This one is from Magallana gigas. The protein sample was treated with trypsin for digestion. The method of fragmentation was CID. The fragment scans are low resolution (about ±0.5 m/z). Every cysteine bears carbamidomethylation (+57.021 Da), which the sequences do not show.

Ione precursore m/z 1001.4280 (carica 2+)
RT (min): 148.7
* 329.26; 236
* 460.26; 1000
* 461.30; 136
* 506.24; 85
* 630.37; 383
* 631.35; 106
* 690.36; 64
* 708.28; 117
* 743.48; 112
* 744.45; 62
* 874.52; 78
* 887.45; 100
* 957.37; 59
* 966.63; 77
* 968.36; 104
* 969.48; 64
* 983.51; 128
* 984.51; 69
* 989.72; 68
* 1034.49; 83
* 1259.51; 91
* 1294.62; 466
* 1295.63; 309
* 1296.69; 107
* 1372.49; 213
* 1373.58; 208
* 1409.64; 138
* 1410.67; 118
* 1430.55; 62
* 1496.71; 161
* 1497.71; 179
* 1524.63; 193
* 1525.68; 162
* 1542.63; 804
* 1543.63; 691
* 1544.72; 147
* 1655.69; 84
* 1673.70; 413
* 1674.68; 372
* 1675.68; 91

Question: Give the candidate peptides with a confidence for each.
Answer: DADGFSDPYCMLGIMPGR
Est. probability: 0.99

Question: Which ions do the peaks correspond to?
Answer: y3 = 329.26, y4 = 460.26, y6 = 630.37, y7 = 743.48, y8 = 874.52, y9 = 1034.49, y11 = 1294.62, y12 = 1409.64, y13 = 1496.71, b5 = 506.24, b7 = 708.28, b9 = 968.36, b11 = 1259.51, b12 = 1372.49, b14 = 1542.63, b15 = 1673.70, b7-H2O = 690.36, b14-H2O = 1524.63, b15-H2O = 1655.69, y4 isotope = 461.30, y6 isotope = 631.35, y7 isotope = 744.45, b9 isotope = 969.48, y11 isotope = 1295.63, b12 isotope = 1373.58, y12 isotope = 1410.67, y13 isotope = 1497.71, b14-H2O isotope = 1525.68, b14 isotope = 1543.63, b15 isotope = 1674.68

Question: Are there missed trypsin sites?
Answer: Count: 0.